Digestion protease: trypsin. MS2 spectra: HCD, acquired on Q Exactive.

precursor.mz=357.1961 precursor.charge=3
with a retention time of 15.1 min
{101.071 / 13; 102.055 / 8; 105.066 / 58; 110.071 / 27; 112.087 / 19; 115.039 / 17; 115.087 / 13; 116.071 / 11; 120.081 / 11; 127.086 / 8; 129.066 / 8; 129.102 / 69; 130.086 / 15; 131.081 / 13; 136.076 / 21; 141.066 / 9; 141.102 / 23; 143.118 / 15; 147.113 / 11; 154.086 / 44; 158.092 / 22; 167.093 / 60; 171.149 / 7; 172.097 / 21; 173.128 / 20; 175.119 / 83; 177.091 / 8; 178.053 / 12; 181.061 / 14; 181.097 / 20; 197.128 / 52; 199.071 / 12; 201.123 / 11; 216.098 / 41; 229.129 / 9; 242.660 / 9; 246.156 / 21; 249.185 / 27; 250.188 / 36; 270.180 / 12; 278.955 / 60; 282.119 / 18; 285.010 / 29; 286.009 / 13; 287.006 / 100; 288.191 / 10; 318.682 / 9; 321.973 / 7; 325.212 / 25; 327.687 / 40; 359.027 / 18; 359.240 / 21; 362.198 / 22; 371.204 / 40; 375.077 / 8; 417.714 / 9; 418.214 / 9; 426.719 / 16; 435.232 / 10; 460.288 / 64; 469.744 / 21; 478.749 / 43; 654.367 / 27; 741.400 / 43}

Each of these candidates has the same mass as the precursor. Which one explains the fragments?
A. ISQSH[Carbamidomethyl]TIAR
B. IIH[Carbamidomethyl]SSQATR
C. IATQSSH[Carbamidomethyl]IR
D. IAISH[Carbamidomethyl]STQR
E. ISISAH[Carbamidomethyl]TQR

A = ISQSH[Carbamidomethyl]TIAR.

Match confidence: probable, 90%
Fragment ions:
175.119 → y1
460.288 → y4
741.400 → y6
478.749 → y8²⁺
327.687 → y5²⁺
371.204 → y6²⁺
654.367 → y5
110.071 → imm H
362.198 → y6-H2O²⁺
158.092 → y1-NH3
246.156 → y2
359.240 → y3
469.744 → y8-H2O²⁺
173.128 → a2
112.087 → imm R-NH3
426.719 → y7-NH3²⁺
101.071 → imm Q
201.123 → b2
435.232 → y7²⁺
318.682 → y5-H2O²⁺
229.129 → y2-NH3